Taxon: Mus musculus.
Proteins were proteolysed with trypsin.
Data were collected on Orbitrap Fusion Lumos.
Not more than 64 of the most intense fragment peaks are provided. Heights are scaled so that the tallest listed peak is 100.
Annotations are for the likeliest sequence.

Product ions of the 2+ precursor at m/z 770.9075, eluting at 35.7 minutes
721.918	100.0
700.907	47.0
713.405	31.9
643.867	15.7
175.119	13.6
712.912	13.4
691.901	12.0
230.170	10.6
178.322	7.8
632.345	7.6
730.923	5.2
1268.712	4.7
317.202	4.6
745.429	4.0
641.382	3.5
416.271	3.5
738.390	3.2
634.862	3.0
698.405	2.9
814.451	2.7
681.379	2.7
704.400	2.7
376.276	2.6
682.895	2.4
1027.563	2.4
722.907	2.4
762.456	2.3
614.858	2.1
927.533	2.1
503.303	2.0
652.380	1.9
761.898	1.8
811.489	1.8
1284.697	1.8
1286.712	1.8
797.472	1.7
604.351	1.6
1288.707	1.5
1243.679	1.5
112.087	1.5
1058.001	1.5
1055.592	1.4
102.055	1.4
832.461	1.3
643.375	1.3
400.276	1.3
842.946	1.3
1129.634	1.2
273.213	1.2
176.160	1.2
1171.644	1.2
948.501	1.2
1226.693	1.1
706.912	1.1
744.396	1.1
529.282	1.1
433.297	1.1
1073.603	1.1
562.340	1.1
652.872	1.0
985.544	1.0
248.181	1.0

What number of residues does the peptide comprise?
Its length is 11 residues.

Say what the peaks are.
102.055 -> imm. E, 112.087 -> imm. R-17, 175.119 -> y1, 230.170 -> tag ion, 317.202 -> b1, 416.271 -> b2, 503.303 -> b3, 604.351 -> a4, 632.345 -> b4, 634.862 -> b10-98^2, 698.405 -> y6-98, 721.918 -> precursor-98^2, 745.429 -> b5, 761.898 -> precursor-18^2, 811.489 -> y7-98, 814.451 -> b6-98, 927.533 -> b7-98, 1027.563 -> y9-98, 1055.592 -> b8-98, 1268.712 -> b10-98

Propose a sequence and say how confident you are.
#1 [TMT6plex]-SVSELS[Phospho]LQGRR [0.99]

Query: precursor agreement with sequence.
Since the calculated m/z is 770.9059, the error works out to +2.0 ppm.

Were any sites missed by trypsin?
n = 1; after R10.